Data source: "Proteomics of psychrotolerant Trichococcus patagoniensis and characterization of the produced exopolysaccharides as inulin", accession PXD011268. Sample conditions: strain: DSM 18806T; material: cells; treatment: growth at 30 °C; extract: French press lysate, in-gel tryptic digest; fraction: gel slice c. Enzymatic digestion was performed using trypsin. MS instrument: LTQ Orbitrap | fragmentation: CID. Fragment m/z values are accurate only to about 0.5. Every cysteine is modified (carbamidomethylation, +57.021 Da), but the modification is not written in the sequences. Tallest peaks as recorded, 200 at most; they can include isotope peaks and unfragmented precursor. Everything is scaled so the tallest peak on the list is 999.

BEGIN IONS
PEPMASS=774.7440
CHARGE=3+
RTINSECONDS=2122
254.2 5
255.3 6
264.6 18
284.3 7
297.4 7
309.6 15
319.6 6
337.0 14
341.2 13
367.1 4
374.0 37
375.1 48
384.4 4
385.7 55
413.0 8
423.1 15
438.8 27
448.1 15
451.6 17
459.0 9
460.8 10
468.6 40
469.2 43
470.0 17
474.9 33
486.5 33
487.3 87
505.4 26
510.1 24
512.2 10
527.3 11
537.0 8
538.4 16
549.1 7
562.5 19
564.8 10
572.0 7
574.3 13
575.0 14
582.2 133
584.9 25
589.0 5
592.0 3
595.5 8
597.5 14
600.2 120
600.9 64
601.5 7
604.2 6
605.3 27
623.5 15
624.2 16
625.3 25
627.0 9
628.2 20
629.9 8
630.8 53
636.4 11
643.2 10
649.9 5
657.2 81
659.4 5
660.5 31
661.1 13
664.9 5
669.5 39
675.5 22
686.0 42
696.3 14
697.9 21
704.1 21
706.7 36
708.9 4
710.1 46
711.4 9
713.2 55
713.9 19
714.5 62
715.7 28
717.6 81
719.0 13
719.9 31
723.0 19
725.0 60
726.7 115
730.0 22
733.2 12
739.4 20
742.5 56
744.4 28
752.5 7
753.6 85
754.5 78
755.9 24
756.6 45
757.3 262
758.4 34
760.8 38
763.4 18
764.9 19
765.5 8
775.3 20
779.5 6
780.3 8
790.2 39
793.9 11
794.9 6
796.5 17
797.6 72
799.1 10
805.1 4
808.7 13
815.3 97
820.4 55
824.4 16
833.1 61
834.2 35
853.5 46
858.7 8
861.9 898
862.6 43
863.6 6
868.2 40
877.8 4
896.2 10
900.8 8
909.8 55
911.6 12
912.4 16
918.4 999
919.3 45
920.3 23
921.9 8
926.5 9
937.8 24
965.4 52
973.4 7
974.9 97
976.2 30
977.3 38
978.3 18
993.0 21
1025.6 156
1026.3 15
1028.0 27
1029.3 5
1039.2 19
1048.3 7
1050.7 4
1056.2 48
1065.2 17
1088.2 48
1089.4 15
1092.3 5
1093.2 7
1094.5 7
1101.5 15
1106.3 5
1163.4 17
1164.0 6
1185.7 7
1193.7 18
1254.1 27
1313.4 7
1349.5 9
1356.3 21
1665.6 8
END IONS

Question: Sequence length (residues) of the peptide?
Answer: Peptide length = 24 residues.

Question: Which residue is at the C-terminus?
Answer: Lysine, K.

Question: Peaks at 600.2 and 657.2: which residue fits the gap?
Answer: The observed gap, 57.0, agrees with the residue mass of glycine (G), 57.0.

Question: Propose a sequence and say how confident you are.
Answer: SGQTLLGSAASGEGLVNVYRGTGK
Posterior probability: 99%

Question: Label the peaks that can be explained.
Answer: 374.0 -> b4 | 469.2 -> b5-H2O | 487.3 -> b5 | 582.2 -> b6-H2O or y11^2 | 600.2 -> b6 | 657.2 -> b7 | 675.5 -> y13^2 | 726.7 -> y22^3 | 744.4 -> b8 | 815.3 -> b9 | 861.9 -> y18^2 | 918.4 -> y19^2 | 974.9 -> y20^2 | 1025.6 -> y21^2

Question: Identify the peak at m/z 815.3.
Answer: The ion b9 gives the peak at m/z 815.3; it corresponds to the first 9 residues (SGQTLLGSA), charge 1+.